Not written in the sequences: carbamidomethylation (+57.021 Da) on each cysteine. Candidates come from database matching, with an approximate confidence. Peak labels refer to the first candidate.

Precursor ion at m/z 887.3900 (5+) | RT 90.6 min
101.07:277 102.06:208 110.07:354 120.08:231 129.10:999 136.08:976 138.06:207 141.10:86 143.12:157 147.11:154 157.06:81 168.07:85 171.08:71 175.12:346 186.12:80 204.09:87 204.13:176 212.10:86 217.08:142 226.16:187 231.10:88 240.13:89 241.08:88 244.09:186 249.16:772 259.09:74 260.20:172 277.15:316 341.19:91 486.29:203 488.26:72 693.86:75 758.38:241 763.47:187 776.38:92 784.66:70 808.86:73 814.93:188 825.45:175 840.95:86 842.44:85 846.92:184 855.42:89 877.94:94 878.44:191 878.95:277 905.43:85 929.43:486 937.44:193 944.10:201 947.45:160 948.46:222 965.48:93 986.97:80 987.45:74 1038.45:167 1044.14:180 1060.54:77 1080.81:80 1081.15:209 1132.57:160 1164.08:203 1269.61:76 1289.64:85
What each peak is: y1 +K at 147.11 | y2 +G at 204.13 | y3 +H at 341.19 | y4 +F at 488.26 | y10 at 1269.61 | y16^2+ at 937.44 | y20^2+ at 1164.08 | y20^3+ at 776.38 | y23^3+ +EEE at 905.43 | b2 +IY at 277.15 | y1-18 at 129.10 | y2-18 at 186.12 | a2 at 249.16 | Imm-Q at 101.07 | Imm-E at 102.06 | Imm-H at 110.07 | Imm-F at 120.08 | Imm-Y at 136.08
Rank 1: IYYSEETSSDQGNEDEEEPKEVSSSTELHSNEKWFHGK with an M+1 precursor - 0.35; else IYYSEETSSDQGN[+0.9840]EDEEEPKEVSSSTELHSNEKWFHGK - 0.35; else IYYSEETSSDQ[+0.9840]GNEDEEEPKEVSSSTELHSNEKWFHGK - 0.20
Protein's organism: Homo sapiens
Measured neutral mass: 4431.914 Da (M+1 peak)

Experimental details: The sample derives from Homo sapiens. Sample details: material: peripheral blood mononuclear cells; treatment: untreated control; extract: cytoplasmic proteins; method: LC-MS/MS, Q Exactive. Protein digestion was performed with trypsin. Fragmentation mode: HCD.